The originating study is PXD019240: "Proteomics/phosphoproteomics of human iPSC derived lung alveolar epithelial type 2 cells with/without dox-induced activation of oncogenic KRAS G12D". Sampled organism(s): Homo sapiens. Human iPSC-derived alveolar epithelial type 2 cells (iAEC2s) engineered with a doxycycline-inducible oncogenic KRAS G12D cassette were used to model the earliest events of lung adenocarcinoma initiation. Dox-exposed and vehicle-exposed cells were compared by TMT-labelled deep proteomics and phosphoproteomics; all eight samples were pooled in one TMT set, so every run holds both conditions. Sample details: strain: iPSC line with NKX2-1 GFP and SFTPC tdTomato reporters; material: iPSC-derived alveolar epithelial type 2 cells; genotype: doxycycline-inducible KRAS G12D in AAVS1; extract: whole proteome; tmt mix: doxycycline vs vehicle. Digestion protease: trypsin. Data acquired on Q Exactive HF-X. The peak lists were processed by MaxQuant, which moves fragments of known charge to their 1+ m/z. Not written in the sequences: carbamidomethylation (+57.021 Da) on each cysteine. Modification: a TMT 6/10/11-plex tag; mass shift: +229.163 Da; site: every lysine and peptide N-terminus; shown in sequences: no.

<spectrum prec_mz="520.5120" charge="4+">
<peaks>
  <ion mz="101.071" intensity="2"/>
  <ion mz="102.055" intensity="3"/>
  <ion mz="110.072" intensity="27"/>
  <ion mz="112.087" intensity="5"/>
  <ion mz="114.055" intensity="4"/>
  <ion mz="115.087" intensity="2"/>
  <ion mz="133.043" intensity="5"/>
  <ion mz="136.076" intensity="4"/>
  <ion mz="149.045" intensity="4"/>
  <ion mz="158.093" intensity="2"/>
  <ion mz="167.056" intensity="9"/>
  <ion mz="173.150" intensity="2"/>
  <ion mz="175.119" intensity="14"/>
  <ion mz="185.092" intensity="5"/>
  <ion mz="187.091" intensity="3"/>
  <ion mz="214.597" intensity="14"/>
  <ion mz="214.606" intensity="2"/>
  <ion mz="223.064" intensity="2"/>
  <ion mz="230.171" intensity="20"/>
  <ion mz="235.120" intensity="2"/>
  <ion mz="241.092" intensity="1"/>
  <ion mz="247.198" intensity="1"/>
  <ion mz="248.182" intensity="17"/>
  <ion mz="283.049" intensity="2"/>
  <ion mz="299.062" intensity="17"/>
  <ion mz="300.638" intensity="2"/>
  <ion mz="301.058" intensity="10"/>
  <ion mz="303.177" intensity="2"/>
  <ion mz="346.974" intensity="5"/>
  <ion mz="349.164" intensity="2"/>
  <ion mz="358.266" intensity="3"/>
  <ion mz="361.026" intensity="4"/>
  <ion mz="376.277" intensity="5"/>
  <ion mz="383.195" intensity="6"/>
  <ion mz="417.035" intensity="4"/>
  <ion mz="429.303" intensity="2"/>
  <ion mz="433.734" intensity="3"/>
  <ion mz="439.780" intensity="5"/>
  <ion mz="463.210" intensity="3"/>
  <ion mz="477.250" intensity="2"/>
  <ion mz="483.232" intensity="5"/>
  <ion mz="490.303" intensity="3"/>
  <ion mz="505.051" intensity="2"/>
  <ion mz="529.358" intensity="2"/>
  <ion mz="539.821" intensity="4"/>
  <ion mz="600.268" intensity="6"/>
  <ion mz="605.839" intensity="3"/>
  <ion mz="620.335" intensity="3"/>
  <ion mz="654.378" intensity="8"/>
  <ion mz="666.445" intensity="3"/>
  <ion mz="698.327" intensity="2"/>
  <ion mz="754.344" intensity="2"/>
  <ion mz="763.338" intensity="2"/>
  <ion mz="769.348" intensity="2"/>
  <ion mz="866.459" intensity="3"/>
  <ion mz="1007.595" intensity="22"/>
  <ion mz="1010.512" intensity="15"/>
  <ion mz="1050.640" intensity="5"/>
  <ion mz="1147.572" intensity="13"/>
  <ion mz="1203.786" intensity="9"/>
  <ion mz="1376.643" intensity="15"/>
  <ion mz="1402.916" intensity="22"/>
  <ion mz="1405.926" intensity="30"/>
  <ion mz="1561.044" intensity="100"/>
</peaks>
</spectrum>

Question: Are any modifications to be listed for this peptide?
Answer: The answer is no.

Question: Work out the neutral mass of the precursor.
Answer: Applying (m/z − 1.00728) × 4 yields 2078.019 Da.

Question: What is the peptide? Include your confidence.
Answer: KAYGEACSGPHCQR [99%]

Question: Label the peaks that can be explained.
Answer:
175.119  y(1)+
303.177  y(2)+
463.210  y(3)+
600.268  y(4)+
300.638  y(4)++
349.164  y(5)++
754.344  y(6)+
439.780  b(4)++
1007.595  b(5)+
539.821  b(6)++
158.093  y(1)-NH3+
101.071  immonium Q
102.055  immonium E
110.072  immonium H
112.087  immonium R-NH3
133.043  immonium C(cam)
136.076  immonium Y
230.171  cleaved tag

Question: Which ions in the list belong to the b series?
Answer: b4, b5 and b6.

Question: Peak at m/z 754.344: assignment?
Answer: m/z 754.344 is due to y(6)+, that is, the last 6 residues (GPHCQR), charge 1+.

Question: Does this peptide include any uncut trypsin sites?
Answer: Missed cleavages: 1; C-terminal to K1.

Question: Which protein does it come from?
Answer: GDNF family receptor alpha-3 (GFRA3, O60609), residues 180 to 193.